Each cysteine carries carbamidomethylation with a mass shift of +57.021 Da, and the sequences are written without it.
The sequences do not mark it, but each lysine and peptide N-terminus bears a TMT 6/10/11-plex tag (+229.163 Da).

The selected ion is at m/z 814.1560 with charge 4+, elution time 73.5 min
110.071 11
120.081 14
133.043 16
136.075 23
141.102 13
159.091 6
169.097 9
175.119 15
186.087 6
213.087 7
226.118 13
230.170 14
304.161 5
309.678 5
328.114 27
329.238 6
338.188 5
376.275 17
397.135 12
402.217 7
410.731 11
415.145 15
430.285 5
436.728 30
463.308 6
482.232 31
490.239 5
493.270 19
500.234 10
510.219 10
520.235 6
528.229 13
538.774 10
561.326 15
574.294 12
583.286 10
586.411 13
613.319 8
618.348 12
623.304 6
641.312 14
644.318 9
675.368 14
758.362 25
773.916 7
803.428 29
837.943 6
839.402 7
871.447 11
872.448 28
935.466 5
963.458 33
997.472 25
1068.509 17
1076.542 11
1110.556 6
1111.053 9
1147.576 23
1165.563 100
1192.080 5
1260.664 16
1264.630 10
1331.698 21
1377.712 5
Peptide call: EGGGNNLYGEEMVQALEQLKDSEER (strong)
Mods: only the fixed ones
Molecular formula: C131[13C]8H223N35[15N]2O50S
Precursor error: -0.8 ppm
Bonds covered: 9 of 24
Neutral mass: 3252.595 Da
Order not fixed by the main ion series: E1-N5, G9-V13, A15-D21, S22-E23
Fragment assignments: {"y1": 175.119, "y2": 304.161, "y4": 520.235, "y11²⁺": 773.916, "y12²⁺": 837.943, "y17²⁺": 1110.556, "y18²⁺": 1192.080, "b5": 644.318, "b6": 758.362, "b7": 871.447, "immonium Y": 136.075, "tag ion": 230.170, "y17²⁺ 13C": 1111.053}

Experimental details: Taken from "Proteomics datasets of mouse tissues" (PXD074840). The sample was sourced from Mus musculus. Sample conditions: strain: C57BL/6N; sex: male and female mixed in TMT set. Digested with trypsin. The instrument in this experiment was Orbitrap Exploris 240; ions were fragmented by HCD.